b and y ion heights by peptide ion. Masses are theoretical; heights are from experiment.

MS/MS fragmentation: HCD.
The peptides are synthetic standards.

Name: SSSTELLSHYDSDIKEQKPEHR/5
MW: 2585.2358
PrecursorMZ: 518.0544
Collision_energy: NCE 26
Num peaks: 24
175.07 58 b2
175.12 12 y1
269.64 8 y4^2
312.18 13 y2
351.19 6 y8^3
388.89 89 y9^3
456.24 17 y11^3
462.24 16 y7^2
526.29 23 y8^2
538.27 25 y4
548.94 12 y13^3
582.83 23 y9^2
594.62 24 y14^3
623.63 45 y15^3
661.33 58 y16^3
683.86 9 y11^2
699.02 92 y17^3
741.37 13 y12^2
742.04 100 y18^3
775.72 28 y19^3
794.43 5 y6
805.39 6 b8
822.90 22 y13^2
934.95 5 y15^2

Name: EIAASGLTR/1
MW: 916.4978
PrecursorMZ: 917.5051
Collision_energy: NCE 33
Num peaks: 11
175.12 100 y1
243.13 32 b2
276.17 14 y2
385.21 14 b4
446.27 14 y4
533.30 19 y5
604.34 20 y6
642.35 21 b7
675.38 17 y7
743.39 10 b8
788.46 69 y8

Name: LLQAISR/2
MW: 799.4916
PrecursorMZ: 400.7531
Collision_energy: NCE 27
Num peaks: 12
175.12 4 y1
223.64 1 y4^2
227.18 16 b2
262.15 11 y2
287.67 4 y5^2
344.21 4 y6^2
355.23 4 b3
375.24 11 y3
426.27 1 b4
446.27 43 y4
574.33 100 y5
687.41 14 y6

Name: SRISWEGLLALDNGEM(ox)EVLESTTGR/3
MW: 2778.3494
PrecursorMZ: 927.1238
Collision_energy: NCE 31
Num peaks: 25
175.12 22 y1
232.14 12 y2
244.14 8 b2
333.19 16 y3
357.22 5 b3
434.24 17 y4
465.25 10 b8^2
521.27 60 y5
521.79 10 b9^2
630.34 14 b5
650.31 65 y6
759.38 17 b6
763.39 100 y7
816.40 27 b7
862.46 43 y8
929.48 66 b8
991.51 29 y9
1042.57 43 b9
1113.61 50 b10
1138.54 17 y10
1226.69 22 b11
1324.60 10 y12
1341.72 22 b12
1455.76 8 b13
1553.67 10 y14

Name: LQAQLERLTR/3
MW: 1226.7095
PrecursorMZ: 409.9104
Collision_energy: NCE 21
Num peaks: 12
175.12 1 y1
242.15 13 b2
273.18 1 y4^2
276.17 1 y2
313.19 1 b3
337.70 1 y5^2
389.25 1 y3
394.24 2 y6^2
441.25 1 b4
458.27 5 y7^2
493.79 100 y8^2
557.82 34 y9^2

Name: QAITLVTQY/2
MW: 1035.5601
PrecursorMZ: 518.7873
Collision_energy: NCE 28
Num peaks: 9
182.08 100 y1
200.10 2 b2
310.14 12 y2
313.19 7 b3
411.19 13 y3
414.23 9 b4
527.32 20 b5
626.39 17 b6
837.47 3 y7

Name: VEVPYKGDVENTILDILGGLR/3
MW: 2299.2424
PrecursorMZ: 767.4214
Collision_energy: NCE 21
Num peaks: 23
175.12 6 y1
229.12 5 b2
288.20 2 y2
345.22 12 y3
402.25 78 y4
428.77 7 y8^2
485.31 3 y9^2
515.33 40 y5
628.41 18 y6
666.33 56 b12^2
722.87 62 b13^2
743.44 69 y7
779.41 19 b14^2
836.93 44 b15^2
856.53 100 y8
893.47 29 b16^2
950.01 16 b17^2
969.61 6 y9
978.52 6 b18^2
987.04 10 y18^2
1063.57 2 b20^2
1331.65 15 b12
1444.73 4 b13